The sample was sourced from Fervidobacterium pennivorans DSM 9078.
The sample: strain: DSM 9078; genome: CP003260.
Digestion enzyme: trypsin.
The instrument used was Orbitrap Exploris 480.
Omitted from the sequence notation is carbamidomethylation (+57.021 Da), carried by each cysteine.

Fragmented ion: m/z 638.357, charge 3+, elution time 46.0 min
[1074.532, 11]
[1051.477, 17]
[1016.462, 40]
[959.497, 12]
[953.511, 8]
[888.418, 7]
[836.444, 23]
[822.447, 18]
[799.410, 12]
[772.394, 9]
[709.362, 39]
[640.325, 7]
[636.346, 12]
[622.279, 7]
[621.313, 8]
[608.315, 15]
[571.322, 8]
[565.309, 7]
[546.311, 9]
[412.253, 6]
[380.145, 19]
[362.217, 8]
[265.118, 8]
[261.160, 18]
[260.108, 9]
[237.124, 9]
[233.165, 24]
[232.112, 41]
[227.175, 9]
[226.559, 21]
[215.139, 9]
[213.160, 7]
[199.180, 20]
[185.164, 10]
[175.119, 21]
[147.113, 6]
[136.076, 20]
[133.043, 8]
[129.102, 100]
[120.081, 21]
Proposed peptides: {"LKKENLIDHLTGVYNR": "99%"}
Theoretical neutral mass: 1912.0530 Da | Explained intensity: 26% | Bonds covered: 8 of 15 | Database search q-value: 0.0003
Peaks accounted for:
| m/z | ion |
|---|---|
| 175.119 | y1+ +R |
| 608.315 | y5+ |
| 709.362 | y6+ +T |
| 822.447 | y7+ +L |
| 959.497 | y8+ +H |
| 1074.532 | y9+ +D |
| 772.394 | y13++ |
| 836.444 | y14++ +K |
| 546.311 | b9++ |
| 136.076 | imm Y |